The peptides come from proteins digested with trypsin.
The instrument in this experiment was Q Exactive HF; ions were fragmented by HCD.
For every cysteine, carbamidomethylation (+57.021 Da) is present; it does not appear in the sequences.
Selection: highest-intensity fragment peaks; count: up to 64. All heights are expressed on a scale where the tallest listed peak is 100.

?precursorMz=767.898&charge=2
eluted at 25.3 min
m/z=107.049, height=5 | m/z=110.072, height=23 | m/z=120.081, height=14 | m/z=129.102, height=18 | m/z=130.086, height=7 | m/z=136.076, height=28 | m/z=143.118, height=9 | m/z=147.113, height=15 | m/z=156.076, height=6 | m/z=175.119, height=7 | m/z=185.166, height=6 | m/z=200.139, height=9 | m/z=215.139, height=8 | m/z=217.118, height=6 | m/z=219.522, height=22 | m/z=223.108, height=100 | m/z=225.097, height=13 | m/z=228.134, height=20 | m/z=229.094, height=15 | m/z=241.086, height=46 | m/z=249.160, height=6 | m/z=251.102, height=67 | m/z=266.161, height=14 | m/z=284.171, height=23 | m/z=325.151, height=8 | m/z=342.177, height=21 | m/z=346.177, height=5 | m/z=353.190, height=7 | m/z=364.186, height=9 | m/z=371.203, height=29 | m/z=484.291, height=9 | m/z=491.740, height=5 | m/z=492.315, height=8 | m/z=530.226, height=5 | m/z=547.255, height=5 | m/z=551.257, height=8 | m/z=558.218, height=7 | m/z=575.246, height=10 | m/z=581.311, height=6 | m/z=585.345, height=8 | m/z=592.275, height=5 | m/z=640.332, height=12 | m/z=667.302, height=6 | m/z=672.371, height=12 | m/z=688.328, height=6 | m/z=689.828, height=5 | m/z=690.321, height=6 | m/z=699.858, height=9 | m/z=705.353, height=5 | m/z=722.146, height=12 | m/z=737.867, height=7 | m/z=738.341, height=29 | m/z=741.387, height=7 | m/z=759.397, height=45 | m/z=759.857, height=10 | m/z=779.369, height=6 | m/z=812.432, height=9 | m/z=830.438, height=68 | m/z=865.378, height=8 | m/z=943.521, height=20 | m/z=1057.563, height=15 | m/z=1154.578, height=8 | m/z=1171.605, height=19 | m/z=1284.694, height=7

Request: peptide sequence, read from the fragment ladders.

The 2+ precursor at m/z 767.898 corresponds to a neutral mass of 1533.781 Da.

y series, C-terminal end first, starting from the mass of water plus a proton (19.018):
y1 147.113: +128.095 = K
y2 284.171: +137.058 = H
y3 371.203: +87.032 = S
y4 484.291: +113.088 = L/I
y6 672.371: +188.080 = a gap that fits G + M, or S + T (order open)
y7 759.397: +87.026 = S
y8 830.438: +71.041 = A
y9 943.521: +113.083 = L/I
y10 1057.563: +114.042 = N
y11 1171.605: +114.042 = N
y12 1284.694: +113.089 = L/I
The last y ion falls 250.09 short of MH+, which corresponds to a gap that fits S + Y (order open)

b ladder (N-terminus first), start = proton (1.007):
b2 251.102: +250.095 = a gap that fits S + Y (order open)
b3 364.186: +113.084 = L/I
b5 592.275: +228.089 = a gap that fits M + P, or N + N (order open)
b6 705.353: +113.078 = L/I

Putting the steps together: [gap 250.095]LNNLAS[gap 188.080]LSHK. This is not a full sequence. L = Leu or Ile.

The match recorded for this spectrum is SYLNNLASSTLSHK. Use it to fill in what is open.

250.095: SY, 250.095 by calculation
188.080: ST, 188.080 by calculation
Peptide mass: 1533.779 Da (calculated).

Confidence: 99%
Explained peaks: 223.11: a2 | 830.44: y8 | 251.10: b2 | 759.40: y7 | 371.20: y3 | 136.08: Imm-Y | 284.17: y2 | 110.07: Imm-H | 342.18: int(LNN) | 228.13: int(LN) | 943.52: y9 | 1171.61: y11 | 129.10: y1-H2O | 147.11: y1 | 1057.56: y10 | 229.09: int(NN) | 266.16: y2-H2O | 225.10: int(SH) | 672.37: y6 | 575.25: b5-NH3 | 484.29: y4 | 812.43: y8-H2O | 200.14: int(LN-CO) | 364.19: b3 | 215.14: int(TL) | 1154.58: y11-NH3 | 130.09: y1-NH3 | 741.39: y7-H2O | 1284.69: y12 | 353.19: y3-H2O | 688.33: b6-NH3 | 705.35: b6 | 592.28: b5 | 346.18: b3-H2O